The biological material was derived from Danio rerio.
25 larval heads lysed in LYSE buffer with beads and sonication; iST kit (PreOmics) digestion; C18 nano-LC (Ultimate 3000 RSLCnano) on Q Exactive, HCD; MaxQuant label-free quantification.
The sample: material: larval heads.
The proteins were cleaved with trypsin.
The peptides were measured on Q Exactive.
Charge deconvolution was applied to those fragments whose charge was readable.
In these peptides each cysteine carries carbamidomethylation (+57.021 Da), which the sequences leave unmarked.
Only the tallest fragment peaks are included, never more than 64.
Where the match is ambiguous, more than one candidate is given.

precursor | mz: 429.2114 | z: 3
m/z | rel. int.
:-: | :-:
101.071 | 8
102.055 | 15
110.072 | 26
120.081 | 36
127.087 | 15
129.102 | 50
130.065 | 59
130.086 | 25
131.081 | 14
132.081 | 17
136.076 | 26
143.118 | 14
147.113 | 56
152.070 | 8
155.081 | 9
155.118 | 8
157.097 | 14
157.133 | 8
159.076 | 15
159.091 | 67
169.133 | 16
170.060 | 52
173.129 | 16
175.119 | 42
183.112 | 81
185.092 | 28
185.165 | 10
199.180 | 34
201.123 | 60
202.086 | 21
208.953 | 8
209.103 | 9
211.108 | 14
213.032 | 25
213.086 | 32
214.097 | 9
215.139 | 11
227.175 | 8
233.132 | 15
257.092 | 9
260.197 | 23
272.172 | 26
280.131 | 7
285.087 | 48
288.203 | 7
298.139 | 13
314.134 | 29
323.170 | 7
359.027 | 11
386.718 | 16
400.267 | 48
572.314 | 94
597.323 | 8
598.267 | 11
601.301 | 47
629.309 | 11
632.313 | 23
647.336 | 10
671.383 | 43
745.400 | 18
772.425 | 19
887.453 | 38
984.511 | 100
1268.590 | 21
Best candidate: WDPDTVGDKPR, 99%
PTMs: none
Chemical formula: C56H84N16O19
Matched intensity: 31%
Backbone bonds with an ion: 8 of 10
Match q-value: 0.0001
Protein match: Succinate dehydrogenase [ubiquinone] iron-sulfur subunit, mitochondrial (sdhb, A5PL98)
Protein's organism: Danio rerio
Neutral mass: 1284.612 Da
Ions assigned:
m/z 984.51: y9
m/z 572.31: y5
m/z 159.09: imm W
m/z 400.27: y3
m/z 671.38: y6
m/z 175.12: y1
m/z 887.45: y8
m/z 314.13: internal-PDT
m/z 272.17: y2
m/z 772.43: y7
m/z 386.72: y7++